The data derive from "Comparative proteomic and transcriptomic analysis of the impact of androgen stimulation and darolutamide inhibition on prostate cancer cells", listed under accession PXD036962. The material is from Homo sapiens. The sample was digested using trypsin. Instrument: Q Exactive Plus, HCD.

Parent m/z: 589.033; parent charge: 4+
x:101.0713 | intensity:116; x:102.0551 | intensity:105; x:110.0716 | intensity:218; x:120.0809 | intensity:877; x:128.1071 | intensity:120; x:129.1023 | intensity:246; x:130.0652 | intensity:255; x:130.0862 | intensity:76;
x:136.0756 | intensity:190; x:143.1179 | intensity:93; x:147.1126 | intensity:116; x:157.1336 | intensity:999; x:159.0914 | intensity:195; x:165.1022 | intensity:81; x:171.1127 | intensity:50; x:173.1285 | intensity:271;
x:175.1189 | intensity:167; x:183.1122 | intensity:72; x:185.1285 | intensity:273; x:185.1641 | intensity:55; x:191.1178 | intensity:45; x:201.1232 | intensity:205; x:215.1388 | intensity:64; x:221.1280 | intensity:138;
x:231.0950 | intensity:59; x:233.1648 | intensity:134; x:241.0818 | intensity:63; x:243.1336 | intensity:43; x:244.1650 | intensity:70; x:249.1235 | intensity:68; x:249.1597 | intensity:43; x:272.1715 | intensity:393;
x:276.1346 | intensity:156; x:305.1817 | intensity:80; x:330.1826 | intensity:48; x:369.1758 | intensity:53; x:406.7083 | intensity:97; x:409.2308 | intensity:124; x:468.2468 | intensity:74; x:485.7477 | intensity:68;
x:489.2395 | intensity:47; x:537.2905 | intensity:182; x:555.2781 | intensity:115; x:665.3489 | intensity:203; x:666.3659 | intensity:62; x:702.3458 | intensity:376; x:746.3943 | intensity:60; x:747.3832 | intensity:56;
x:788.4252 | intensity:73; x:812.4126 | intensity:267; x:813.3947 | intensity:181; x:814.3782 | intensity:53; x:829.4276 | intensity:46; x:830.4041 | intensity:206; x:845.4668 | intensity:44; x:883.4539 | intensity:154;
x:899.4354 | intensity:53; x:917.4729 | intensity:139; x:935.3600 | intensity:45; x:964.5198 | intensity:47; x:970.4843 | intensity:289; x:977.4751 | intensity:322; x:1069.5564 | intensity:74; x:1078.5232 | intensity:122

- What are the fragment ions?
  175.12  y1
272.17  y2
409.23  y3
537.29  y4
665.35  y5
812.41  y6
406.71  y6++
883.45  y7
970.48  y8
485.75  y8++
1069.56  y9
185.13  b2
157.13  a2
215.14  internal IE-CO
243.13  internal IE
276.13  internal FQ
101.07  immonium Q
102.06  immonium E
110.07  immonium H
120.08  immonium F
159.09  immonium W

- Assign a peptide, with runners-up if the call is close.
  1) AIEEGVNHM(+15.99)WTVSAFQQHPR, high
Likely also present: VTFQFSYGTK [z=2] - y1 147.11, b2 201.12, y3 305.18, y4 468.25, y5 555.28, y6 702.35, y7 830.40, y8 977.48, y9 1078.52